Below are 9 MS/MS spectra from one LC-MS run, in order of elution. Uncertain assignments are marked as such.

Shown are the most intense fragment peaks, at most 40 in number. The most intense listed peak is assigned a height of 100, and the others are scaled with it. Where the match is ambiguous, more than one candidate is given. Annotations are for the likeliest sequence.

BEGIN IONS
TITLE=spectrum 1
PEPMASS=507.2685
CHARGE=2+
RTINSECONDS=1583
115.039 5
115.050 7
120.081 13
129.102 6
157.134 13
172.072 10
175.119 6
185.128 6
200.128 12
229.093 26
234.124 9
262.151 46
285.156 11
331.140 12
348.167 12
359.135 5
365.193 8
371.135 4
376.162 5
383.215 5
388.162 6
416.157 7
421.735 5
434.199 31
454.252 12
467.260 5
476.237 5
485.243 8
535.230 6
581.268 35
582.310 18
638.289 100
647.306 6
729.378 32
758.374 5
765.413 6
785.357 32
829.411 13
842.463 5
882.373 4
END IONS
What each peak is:
m/z 729.378: y6
m/z 582.310: y5
m/z 120.081: imm. F
m/z 454.252: y4
m/z 285.156: b3
m/z 172.072: b2
m/z 365.193: y6 2+
m/z 175.119: y1
m/z 421.735: y7 2+
m/z 842.463: y7
m/z 383.215: y3
Proposed sequence: (carb)-GALFQAHAR 0.80
Precursor neutral mass: 1012.522 Da

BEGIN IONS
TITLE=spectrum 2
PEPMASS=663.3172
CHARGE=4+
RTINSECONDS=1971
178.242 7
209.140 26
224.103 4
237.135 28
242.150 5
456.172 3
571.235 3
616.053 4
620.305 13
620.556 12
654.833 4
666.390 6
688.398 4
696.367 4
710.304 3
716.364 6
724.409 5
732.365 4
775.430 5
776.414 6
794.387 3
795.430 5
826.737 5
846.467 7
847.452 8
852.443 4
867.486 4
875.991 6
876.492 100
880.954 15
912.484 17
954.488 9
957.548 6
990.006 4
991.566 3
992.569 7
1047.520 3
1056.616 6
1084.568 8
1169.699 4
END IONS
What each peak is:
m/z 880.954: y17 2+
m/z 620.305: y24 4+
m/z 620.556: y24 4+ isotope
m/z 954.488: y18 2+
m/z 846.467: y8
m/z 775.430: y7
m/z 826.737: y24 3+
m/z 732.365: y21 3+
m/z 990.006: y19 2+
m/z 852.443: y16 2+
m/z 688.398: y6
m/z 1047.520: y20 2+
m/z 456.172: b5
m/z 794.387: y23 3+
Proposed sequence: DGPGETDAFGN(deam)SEGKELVASGENKIK 0.45; alternatively DGPGETDAFGNSEGKELVASGEN(deam)KIK 0.10
The site of the modification is ambiguous.
Precursor neutral mass: 2649.240 Da

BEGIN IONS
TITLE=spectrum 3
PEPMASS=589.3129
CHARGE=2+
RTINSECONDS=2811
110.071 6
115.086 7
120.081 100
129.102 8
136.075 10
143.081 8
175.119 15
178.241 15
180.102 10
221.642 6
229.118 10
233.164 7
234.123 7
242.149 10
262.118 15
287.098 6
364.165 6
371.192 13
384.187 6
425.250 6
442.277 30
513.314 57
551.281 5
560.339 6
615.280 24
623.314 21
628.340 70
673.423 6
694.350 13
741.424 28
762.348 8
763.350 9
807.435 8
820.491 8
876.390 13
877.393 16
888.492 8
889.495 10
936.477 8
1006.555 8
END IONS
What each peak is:
m/z 120.081: imm. F
m/z 129.102: y1-H2O
m/z 820.491: y7
m/z 1006.555: y9
m/z 673.423: y6
m/z 287.098: b2
m/z 560.339: y5
Proposed sequence: (carb)-QDAFLALTQK 0.75
Precursor neutral mass: 1176.611 Da

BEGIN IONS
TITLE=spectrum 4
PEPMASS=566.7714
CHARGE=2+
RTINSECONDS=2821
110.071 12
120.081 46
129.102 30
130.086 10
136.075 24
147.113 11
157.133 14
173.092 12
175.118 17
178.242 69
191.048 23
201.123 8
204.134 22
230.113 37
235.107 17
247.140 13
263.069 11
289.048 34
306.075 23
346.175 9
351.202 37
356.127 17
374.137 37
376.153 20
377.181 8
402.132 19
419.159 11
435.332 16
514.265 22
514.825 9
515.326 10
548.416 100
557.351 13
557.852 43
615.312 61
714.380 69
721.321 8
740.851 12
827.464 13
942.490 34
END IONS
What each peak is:
m/z 714.380: y6
m/z 615.312: y5
m/z 120.081: imm. F
m/z 351.202: y3
m/z 942.490: y8
m/z 129.102: y1-H2O
m/z 136.075: imm. Y
m/z 306.075: b2
m/z 191.048: b1
m/z 204.134: y2
m/z 514.265: y4
m/z 827.464: y7
m/z 419.159: b3
m/z 147.113: y1
m/z 130.086: y1-NH3
m/z 201.123: VT internal
Proposed sequence: (carb)-M(ox)DLVTYFGK 0.90
PTMs: carbamylation on the N-terminus and oxidation on M1; Calculated monoisotopic mass: 1131.5270 Da; Precursor neutral mass: 1131.528 Da

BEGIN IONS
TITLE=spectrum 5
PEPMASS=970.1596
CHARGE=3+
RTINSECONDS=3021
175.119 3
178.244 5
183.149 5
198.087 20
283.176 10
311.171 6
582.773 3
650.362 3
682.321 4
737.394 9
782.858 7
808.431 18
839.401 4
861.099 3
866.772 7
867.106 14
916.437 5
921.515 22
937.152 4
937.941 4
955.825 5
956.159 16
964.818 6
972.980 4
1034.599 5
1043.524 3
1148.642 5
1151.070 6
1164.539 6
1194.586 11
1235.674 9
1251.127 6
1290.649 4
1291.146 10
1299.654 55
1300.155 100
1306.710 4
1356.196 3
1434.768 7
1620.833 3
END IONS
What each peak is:
m/z 1300.155: y25 2+ isotope
m/z 1299.654: y25 2+
m/z 921.515: y9
m/z 198.087: b2
m/z 808.431: y8
m/z 867.106: y25 3+ isotope
m/z 1194.586: y23 2+
m/z 283.176: a3
m/z 1291.146: y25-NH3 2+
m/z 737.394: y7
m/z 1235.674: y12
m/z 866.772: y25 3+
m/z 1434.768: y14
m/z 1251.127: y24 2+
m/z 1151.070: y22 2+
m/z 311.171: b3
m/z 1148.642: y11
m/z 1034.599: y10
m/z 1306.710: y13
m/z 1290.649: y25-H2O 2+
m/z 937.941: b18 2+
m/z 1043.524: y20 2+
m/z 1356.196: y26 2+
m/z 175.119: y1
m/z 650.362: y6
m/z 1620.833: y16
Proposed sequence: (carb)-GPLPLSSQHRGDADQASNILASFGLSAR 0.85
PTMs: carbamylation on the N-terminus; Calculated monoisotopic mass: 2907.4587 Da; Precursor neutral mass: 2907.457 Da

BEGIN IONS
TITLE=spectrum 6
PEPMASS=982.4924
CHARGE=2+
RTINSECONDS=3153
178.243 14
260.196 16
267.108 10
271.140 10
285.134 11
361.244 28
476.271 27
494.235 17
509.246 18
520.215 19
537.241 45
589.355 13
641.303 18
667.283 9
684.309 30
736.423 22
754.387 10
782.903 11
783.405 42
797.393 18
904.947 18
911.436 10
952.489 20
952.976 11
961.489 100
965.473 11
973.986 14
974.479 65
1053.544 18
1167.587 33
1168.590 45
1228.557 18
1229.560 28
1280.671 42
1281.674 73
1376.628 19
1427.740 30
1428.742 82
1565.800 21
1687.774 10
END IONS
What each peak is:
m/z 537.241: b4
m/z 1168.590: y10 isotope
m/z 1280.671: y11
m/z 1167.587: y10
m/z 1427.740: y12
m/z 684.309: b5
m/z 361.244: y3
m/z 476.271: y4
m/z 736.423: y6
m/z 952.489: y8
m/z 520.215: b4-NH3
m/z 1228.557: b10
m/z 797.393: b6
m/z 509.246: a4
m/z 1053.544: y9
m/z 260.196: y2
m/z 973.986: prec-NH3 2+
m/z 589.355: y5
m/z 285.134: HF internal
m/z 782.903: y13 2+
m/z 271.140: b2
m/z 911.436: b7
m/z 267.108: EH internal
m/z 667.283: b5-NH3
Proposed sequence: (carb)-LNEHFLNTTDFLDTIK 0.80
Precursor neutral mass: 1962.970 Da

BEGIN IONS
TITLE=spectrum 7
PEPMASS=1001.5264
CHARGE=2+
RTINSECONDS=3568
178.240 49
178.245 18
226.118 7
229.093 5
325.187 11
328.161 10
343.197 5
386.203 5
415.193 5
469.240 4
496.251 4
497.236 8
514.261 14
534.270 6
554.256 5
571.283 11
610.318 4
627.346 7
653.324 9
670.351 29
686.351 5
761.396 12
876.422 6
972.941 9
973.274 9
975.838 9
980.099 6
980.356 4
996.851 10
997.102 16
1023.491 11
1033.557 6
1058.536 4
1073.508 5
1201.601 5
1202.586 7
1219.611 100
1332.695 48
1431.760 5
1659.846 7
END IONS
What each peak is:
m/z 1219.611: y10
m/z 1332.695: y11
m/z 670.351: b6
m/z 761.396: y6
m/z 571.283: b5
m/z 325.187: b3-H2O
m/z 1023.491: y8
m/z 328.161: VNN internal
m/z 653.324: b6-NH3
m/z 1202.586: y10-NH3
m/z 226.118: b2-H2O
m/z 1659.846: y14
m/z 534.270: y4
m/z 876.422: y7
m/z 415.193: SVNN internal
m/z 1201.601: y10-H2O
m/z 1431.760: y12
m/z 229.093: NN internal
m/z 554.256: b5-NH3
m/z 386.203: y3-NH3
m/z 686.351: PVFDNL internal
m/z 343.197: b3
Proposed sequence: (carb)-ISVNNVLPVFDNLMQQK 0.70
Precursor neutral mass: 2001.038 Da

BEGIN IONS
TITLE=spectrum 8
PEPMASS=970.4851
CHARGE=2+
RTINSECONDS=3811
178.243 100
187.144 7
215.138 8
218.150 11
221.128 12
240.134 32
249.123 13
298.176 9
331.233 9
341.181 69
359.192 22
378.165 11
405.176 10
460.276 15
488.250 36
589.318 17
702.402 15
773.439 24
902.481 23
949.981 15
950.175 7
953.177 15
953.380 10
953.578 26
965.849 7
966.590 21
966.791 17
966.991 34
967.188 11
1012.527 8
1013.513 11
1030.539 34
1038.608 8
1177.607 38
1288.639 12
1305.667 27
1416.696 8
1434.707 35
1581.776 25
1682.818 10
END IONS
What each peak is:
m/z 341.181: b3-H2O
m/z 1177.607: y10
m/z 488.250: b4-H2O
m/z 1434.707: y12
m/z 1030.539: y9
m/z 240.134: b2-H2O
m/z 1305.667: y11
m/z 1581.776: y13
m/z 773.439: y7
m/z 902.481: y8
m/z 359.192: b3
m/z 589.318: y5
m/z 702.402: y6
m/z 460.276: y4
m/z 249.123: TF internal
m/z 1288.639: y11-NH3
m/z 221.128: TF-CO internal
m/z 218.150: y2
m/z 378.165: TFE internal
m/z 1013.513: y9-NH3
m/z 405.176: FEQ internal
m/z 1682.818: y14
m/z 331.233: y3
m/z 1416.696: y12-H2O
m/z 1012.527: y9-H2O
m/z 215.138: IT internal
m/z 187.144: IT-CO internal
Proposed sequence: (carb)-TITFEQFQEALEELAK 0.90
PTMs: carbamylation on the N-terminus; Calculated monoisotopic mass: 1938.9575 Da; Precursor neutral mass: 1938.956 Da

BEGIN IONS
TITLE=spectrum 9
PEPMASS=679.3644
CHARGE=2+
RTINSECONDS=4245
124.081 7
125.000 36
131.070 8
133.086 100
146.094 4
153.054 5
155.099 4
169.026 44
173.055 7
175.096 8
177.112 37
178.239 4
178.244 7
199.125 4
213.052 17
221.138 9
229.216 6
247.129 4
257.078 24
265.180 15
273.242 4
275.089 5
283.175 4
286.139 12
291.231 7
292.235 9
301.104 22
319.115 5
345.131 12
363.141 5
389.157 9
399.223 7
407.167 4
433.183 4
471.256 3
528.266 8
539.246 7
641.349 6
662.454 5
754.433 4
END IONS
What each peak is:
m/z 286.139: b2
m/z 528.266: b4
m/z 399.223: b3
m/z 173.055: b1
m/z 641.349: b5
m/z 247.129: y2
m/z 754.433: b6
Proposed sequence: (carb)-ELIEIISGAAALD 0.40
Precursor neutral mass: 1356.714 Da

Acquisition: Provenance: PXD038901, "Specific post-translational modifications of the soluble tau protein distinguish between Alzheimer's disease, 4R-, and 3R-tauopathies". Species sampled: Homo sapiens. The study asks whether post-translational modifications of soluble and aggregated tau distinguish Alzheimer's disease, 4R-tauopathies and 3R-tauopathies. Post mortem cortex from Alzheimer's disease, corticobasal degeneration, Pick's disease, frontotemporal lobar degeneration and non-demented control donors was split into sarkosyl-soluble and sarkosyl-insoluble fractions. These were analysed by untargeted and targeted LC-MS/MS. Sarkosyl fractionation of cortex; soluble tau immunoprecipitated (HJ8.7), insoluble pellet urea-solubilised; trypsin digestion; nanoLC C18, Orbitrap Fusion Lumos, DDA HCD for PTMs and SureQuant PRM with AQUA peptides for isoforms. The sample: material: post mortem brain cortex. Peptides were generated by digestion with trypsin. Acquired on Orbitrap Fusion Lumos with HCD.